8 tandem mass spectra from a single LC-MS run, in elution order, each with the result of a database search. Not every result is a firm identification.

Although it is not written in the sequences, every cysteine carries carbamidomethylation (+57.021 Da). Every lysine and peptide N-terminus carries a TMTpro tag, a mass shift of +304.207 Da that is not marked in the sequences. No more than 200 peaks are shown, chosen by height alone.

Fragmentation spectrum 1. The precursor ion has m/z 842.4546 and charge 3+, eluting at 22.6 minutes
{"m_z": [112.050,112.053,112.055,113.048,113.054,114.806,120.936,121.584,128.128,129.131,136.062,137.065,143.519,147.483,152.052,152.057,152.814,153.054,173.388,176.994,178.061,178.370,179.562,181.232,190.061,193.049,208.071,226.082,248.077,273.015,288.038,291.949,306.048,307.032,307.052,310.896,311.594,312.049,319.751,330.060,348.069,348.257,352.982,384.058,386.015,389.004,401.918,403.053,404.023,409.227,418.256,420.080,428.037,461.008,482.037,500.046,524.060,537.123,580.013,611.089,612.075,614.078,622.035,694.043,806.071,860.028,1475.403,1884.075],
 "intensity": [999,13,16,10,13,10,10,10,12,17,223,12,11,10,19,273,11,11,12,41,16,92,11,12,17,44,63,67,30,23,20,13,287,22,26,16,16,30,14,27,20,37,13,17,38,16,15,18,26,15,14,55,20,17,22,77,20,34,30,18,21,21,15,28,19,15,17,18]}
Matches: no confident match

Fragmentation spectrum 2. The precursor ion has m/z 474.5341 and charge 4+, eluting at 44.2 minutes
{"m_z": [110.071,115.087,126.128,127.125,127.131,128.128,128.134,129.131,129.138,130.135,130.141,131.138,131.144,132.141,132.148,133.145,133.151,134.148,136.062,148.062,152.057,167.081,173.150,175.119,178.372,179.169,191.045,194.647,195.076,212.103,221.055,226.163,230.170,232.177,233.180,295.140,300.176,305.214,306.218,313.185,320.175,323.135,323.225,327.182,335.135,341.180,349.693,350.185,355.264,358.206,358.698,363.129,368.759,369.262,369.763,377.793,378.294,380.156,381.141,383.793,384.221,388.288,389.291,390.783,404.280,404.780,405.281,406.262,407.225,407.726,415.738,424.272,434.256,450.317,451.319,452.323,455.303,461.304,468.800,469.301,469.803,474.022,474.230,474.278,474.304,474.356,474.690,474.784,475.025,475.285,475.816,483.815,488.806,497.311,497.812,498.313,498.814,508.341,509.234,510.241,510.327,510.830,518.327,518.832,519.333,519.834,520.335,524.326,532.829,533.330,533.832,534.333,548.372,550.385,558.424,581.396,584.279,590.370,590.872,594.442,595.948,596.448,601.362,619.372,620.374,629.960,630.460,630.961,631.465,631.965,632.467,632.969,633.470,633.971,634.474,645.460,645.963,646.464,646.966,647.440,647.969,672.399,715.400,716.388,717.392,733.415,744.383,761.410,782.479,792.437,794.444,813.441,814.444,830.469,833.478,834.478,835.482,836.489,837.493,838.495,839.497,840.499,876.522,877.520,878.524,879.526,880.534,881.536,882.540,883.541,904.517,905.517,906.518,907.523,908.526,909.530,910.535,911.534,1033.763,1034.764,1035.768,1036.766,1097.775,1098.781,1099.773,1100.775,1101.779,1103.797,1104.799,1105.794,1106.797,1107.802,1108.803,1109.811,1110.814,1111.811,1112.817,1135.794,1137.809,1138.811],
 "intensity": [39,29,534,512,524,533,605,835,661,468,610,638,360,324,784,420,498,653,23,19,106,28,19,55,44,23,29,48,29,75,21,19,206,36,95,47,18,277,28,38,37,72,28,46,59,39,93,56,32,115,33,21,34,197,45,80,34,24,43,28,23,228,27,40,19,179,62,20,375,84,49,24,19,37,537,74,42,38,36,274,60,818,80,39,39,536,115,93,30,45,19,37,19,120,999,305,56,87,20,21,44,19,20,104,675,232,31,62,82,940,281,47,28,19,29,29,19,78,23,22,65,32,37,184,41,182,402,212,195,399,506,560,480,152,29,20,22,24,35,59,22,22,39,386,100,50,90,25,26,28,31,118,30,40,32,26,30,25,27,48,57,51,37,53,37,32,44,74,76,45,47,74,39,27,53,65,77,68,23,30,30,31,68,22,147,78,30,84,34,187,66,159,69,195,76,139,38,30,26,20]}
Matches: no reliable match

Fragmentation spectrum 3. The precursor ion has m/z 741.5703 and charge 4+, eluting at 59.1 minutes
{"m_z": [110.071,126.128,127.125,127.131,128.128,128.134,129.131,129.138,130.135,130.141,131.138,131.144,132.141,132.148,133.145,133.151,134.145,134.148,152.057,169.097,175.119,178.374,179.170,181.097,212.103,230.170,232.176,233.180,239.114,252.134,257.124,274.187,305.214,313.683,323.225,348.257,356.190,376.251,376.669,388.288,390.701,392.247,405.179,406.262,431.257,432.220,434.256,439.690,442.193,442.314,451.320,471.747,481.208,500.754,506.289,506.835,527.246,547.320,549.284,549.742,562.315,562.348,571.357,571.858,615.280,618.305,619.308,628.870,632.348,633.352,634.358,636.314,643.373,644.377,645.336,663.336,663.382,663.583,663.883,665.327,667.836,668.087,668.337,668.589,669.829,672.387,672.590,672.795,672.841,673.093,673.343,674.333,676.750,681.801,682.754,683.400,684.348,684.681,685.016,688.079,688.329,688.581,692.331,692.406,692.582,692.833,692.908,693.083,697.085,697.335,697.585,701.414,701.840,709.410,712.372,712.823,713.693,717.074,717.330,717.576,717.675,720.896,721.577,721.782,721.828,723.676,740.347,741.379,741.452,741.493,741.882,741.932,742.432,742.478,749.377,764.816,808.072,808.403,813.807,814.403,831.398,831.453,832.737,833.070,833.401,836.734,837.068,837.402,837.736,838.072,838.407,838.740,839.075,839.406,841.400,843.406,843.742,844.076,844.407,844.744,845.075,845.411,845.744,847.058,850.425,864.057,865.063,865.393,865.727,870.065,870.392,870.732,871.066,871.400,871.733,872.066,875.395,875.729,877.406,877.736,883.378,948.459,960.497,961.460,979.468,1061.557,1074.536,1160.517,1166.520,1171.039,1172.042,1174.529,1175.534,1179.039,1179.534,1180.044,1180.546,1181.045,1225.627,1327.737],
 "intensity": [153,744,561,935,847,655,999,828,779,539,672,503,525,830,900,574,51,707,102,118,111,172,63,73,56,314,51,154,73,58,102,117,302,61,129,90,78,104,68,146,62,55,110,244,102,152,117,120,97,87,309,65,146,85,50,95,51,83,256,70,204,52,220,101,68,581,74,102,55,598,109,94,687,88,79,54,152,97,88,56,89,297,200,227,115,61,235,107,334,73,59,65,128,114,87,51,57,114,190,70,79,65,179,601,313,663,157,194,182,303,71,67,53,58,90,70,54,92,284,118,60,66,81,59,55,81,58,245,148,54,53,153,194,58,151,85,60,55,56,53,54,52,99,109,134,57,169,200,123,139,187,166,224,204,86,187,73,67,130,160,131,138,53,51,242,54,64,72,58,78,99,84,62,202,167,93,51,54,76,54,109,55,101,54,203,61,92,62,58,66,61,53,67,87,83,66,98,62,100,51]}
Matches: no confident match

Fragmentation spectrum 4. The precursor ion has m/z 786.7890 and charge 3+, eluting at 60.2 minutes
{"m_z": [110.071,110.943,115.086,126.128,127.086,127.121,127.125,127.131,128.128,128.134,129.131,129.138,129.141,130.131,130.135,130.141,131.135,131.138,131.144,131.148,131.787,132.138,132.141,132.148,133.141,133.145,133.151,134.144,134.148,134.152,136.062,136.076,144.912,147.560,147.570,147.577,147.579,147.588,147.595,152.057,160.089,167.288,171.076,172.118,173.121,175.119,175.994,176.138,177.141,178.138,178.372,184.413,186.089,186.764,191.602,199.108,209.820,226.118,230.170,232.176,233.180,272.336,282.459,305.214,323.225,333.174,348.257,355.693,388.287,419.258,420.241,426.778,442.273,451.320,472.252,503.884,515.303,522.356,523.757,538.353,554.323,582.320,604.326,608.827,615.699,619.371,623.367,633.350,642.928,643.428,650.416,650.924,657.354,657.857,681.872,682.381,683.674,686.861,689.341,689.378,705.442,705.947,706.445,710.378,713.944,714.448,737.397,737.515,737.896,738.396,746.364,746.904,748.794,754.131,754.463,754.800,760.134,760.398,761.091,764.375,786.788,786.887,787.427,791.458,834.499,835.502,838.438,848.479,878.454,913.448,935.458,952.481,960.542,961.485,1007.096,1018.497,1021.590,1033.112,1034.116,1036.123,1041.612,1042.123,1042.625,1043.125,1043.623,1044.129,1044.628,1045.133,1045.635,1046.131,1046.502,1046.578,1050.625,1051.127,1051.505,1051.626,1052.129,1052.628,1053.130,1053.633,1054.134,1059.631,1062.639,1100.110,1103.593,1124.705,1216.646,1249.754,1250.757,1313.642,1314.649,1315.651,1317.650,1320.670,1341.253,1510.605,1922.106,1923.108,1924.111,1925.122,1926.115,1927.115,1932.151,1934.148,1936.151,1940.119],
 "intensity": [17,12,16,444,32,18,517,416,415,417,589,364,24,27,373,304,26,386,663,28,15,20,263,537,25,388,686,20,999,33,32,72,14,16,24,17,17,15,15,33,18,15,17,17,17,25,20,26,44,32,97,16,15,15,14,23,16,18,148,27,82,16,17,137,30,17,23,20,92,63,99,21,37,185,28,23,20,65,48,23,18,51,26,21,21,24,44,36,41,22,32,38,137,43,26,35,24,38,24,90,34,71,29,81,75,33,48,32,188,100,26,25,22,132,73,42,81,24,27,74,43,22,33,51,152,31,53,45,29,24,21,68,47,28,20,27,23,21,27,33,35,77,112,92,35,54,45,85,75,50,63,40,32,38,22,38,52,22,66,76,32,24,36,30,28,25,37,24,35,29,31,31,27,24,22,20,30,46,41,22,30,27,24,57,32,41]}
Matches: no reliable match

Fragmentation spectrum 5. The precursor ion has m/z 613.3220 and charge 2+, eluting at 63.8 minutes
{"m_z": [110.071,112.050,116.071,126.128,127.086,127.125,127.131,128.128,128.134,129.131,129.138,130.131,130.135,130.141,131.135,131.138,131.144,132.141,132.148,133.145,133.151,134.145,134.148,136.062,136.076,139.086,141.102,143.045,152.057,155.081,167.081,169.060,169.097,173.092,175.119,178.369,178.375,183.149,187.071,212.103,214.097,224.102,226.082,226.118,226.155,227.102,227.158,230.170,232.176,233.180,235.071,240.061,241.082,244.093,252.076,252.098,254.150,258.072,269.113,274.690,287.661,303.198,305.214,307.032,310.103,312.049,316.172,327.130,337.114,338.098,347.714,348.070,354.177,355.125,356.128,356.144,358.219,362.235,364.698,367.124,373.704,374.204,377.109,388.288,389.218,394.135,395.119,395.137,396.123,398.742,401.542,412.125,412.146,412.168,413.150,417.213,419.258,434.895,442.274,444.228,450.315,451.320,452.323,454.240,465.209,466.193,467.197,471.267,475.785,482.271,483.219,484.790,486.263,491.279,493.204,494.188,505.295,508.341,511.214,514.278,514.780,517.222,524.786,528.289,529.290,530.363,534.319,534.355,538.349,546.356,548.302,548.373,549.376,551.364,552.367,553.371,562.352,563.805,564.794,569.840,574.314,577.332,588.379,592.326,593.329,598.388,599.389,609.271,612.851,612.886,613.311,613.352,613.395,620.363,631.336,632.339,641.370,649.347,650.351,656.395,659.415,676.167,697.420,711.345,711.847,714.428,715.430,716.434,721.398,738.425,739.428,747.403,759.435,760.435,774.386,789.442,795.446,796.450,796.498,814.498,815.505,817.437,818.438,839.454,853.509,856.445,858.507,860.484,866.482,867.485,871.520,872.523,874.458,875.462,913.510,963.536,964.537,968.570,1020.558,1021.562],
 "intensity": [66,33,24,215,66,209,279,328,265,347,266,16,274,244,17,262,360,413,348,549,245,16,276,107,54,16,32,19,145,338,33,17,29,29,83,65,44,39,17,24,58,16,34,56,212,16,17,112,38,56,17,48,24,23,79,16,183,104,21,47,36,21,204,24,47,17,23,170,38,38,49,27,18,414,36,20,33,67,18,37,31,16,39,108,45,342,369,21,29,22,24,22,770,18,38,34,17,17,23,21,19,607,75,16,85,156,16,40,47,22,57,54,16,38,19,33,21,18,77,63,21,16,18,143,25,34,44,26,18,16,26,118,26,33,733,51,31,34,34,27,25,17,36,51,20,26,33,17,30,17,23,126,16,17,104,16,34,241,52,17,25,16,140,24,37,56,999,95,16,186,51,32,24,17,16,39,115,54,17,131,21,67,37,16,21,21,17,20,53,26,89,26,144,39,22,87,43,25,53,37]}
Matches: unknown
Some peaks fit a peptide that may have been co-isolated: GETGPAGPAGPIGPAGAR (3+), giving 175.119 is y1, 471.267 is y5, 491.279 is b2, 528.289 is y6, 592.326 is b3, 641.370 is y7, 649.347 is b4, 738.425 is y8, 795.446 is y9, 817.437 is b6, 866.482 is y10, 874.458 is b7, 963.536 is y11, 1020.558 is y12

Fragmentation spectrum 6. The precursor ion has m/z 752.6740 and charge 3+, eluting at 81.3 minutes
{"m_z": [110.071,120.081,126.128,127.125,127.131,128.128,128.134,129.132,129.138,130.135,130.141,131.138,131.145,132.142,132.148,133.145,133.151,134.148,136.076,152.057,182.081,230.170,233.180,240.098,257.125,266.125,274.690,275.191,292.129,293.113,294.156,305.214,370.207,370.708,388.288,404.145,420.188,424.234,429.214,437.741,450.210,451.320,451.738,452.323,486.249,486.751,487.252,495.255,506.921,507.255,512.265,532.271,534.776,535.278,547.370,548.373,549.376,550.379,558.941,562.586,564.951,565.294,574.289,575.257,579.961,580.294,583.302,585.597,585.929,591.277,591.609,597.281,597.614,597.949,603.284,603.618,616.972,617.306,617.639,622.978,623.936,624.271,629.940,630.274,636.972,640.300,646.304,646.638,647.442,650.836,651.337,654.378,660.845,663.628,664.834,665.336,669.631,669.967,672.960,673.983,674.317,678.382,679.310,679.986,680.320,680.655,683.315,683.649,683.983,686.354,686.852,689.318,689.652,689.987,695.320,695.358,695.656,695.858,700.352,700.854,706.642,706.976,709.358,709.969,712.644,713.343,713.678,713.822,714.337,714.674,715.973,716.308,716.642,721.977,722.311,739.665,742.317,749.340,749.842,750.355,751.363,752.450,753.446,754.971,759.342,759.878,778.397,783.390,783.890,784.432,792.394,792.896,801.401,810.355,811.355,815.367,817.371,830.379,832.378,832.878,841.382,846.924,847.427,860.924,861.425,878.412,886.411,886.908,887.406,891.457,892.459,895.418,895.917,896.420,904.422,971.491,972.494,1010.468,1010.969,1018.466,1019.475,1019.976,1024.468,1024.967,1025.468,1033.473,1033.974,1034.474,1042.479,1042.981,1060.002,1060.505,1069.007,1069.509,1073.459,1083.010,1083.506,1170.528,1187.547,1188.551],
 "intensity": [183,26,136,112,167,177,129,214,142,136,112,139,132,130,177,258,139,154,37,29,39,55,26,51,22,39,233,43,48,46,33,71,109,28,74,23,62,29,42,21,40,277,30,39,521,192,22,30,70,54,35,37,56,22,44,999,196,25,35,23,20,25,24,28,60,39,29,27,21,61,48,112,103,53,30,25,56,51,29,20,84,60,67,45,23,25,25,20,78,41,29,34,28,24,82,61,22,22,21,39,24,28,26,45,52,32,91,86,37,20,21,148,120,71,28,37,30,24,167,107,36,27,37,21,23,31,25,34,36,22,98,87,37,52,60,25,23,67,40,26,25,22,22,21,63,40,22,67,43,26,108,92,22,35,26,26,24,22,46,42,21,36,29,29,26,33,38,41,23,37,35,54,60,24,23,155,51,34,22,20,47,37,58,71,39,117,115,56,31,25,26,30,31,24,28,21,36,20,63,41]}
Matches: none found

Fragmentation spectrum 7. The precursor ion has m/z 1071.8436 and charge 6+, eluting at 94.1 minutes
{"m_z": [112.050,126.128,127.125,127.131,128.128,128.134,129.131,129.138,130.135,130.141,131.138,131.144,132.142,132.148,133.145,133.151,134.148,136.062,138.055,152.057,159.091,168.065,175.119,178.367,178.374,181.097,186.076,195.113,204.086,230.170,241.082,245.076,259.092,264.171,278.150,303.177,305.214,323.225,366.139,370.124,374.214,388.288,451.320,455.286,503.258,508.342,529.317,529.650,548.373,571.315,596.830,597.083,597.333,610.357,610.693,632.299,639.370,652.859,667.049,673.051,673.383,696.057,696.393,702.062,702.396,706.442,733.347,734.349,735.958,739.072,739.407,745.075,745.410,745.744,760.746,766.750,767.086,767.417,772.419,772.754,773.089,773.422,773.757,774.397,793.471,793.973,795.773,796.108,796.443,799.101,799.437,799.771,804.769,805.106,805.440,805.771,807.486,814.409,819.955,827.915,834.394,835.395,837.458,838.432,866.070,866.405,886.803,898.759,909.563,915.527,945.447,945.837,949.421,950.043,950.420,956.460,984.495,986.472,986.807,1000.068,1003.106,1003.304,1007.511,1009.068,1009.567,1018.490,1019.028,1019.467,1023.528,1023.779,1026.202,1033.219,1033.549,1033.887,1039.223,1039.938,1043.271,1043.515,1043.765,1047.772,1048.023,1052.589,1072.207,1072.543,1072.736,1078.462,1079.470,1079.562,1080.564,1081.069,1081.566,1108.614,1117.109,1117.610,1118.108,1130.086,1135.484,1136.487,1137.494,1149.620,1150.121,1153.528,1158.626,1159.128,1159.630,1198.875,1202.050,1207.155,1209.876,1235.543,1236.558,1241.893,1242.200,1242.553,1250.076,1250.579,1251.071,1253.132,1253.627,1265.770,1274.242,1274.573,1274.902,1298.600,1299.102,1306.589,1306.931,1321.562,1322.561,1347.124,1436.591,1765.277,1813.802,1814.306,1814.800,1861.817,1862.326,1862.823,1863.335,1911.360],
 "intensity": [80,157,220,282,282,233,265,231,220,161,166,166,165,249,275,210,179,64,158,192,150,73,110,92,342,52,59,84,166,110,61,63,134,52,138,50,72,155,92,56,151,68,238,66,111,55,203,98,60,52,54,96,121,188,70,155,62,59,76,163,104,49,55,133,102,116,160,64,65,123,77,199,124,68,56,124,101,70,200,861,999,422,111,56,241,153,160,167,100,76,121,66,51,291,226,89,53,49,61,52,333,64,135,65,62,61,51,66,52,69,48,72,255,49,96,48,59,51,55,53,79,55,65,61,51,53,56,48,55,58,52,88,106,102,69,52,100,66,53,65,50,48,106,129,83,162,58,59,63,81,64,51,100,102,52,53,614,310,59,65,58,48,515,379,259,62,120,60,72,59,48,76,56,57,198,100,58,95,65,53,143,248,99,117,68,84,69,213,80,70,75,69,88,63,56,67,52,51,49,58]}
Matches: no confident match

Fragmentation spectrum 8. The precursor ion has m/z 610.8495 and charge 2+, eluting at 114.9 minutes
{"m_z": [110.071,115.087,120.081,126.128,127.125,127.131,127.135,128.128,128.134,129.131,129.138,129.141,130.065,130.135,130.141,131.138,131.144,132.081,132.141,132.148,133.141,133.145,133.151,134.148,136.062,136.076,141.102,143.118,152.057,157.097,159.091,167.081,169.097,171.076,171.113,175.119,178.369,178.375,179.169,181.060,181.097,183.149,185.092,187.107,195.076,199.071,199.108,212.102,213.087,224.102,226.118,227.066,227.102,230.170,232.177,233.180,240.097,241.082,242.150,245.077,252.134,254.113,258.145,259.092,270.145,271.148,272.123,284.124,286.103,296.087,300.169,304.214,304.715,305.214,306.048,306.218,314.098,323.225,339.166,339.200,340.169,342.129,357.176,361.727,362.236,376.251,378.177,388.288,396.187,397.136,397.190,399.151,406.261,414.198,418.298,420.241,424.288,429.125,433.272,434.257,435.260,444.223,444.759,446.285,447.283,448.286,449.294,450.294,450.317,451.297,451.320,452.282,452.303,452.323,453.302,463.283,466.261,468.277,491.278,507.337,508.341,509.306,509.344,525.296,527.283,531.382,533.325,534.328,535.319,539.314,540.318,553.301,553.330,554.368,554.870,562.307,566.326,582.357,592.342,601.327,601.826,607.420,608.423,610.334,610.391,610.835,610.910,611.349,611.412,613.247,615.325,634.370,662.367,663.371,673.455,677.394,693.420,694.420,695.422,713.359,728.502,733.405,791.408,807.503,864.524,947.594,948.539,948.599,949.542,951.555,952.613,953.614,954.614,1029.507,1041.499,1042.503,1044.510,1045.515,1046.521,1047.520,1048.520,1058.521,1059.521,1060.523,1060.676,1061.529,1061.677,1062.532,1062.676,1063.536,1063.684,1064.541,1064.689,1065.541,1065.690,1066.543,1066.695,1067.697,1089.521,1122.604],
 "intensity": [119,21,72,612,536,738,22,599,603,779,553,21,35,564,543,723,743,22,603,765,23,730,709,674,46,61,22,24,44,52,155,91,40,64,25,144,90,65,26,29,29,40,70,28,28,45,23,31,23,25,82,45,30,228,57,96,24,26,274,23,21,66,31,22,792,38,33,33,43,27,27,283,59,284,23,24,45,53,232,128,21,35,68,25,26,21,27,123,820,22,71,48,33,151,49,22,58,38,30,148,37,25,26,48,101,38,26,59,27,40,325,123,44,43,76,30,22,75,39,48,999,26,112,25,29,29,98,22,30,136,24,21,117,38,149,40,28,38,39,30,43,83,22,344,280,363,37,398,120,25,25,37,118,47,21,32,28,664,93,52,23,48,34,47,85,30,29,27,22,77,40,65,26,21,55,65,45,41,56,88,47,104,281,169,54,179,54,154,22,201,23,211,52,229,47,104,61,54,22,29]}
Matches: {"IDEEVRR": 0.35}
Annotation: 126.128 is reporter ion, 127.125 is reporter ion, 127.131 is reporter ion, 127.135 is reporter ion, 128.128 is reporter ion, 128.134 is reporter ion, 129.131 is reporter ion, 129.138 is reporter ion, 129.141 is reporter ion, 130.135 is reporter ion, 130.141 is reporter ion, 131.138 is reporter ion, 131.144 is reporter ion, 132.141 is reporter ion, 132.148 is reporter ion, 133.141 is reporter ion, 133.145 is reporter ion, 133.151 is reporter ion, 134.148 is reporter ion, 175.119 is y1, 305.214 is cleaved tag, 306.218 is cleaved tag 13C, 418.298 is b1, 533.325 is b2, 534.328 is b2 13C, 634.370 is a3, 662.367 is b3, 663.371 is b3 13C, 791.408 is b4

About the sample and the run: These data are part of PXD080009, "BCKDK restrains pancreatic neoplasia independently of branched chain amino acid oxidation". This sample is of Mus musculus origin. Experimental condition: material: pancreas tissue; extract: phosphopeptide enrichment (Fe-NTA). Proteins were proteolysed with trypsin. The peptide ions were fragmented by HCD; the mass spectrometer was Orbitrap Fusion Lumos.